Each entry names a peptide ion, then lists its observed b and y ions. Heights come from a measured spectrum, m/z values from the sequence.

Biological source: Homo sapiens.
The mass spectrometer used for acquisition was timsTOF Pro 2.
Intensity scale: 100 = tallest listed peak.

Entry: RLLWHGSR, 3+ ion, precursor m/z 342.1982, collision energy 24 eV
262.151 [30%] (y2)
270.192 [66%] (b2)
319.172 [100%] (y3)
321.659 [15%] (y5++)
378.201 [56%] (y6++)
383.277 [94%] (b3)
456.231 [83%] (y4)
569.356 [33%] (b4)
642.311 [25%] (y5)

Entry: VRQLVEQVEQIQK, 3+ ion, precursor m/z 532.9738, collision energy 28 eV
256.177 [28%] (b2)
275.171 [38%] (y2)
384.235 [52%] (b3)
388.255 [33%] (y3)
427.248 [18%] (b7++)
497.319 [88%] (b4)
516.314 [35%] (y4)
596.388 [100%] (b5)
645.357 [56%] (y5)
725.430 [28%] (b6)
744.425 [27%] (y6)
853.489 [19%] (b7)
872.484 [16%] (y7)
1081.600 [33%] (b9)
1209.659 [9%] (b10)
1322.743 [33%] (b11)

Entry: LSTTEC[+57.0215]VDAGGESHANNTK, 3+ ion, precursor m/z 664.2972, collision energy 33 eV
403.219 [62%] (b4)
507.734 [100%] (y10++)
543.252 [68%] (y11++)
600.766 [53%] (y12++)
650.300 [53%] (y13++)
722.804 [75%] (b14++)
730.315 [30%] (y14++)
771.374 [64%] (y7)
794.836 [50%] (y15++)
895.884 [88%] (y17++)
939.400 [45%] (y18++)
1085.497 [32%] (y11)
1200.524 [51%] (y12)

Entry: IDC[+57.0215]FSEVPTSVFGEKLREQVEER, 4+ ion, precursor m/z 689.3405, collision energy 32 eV
304.162 [70%] (y2)
389.149 [53%] (b3)
529.783 [29%] (y8++)
623.249 [44%] (b5)
686.863 [14%] (y11++)
752.292 [14%] (b6)
760.397 [100%] (y12++)
789.374 [30%] (y6)
809.931 [37%] (y13++)
851.360 [58%] (b7)
853.447 [37%] (y14++)
903.971 [56%] (y15++)
952.497 [86%] (y16++)
1002.031 [46%] (y17++)
1066.553 [75%] (y18++)
1110.069 [80%] (y19++)
1183.603 [34%] (y20++)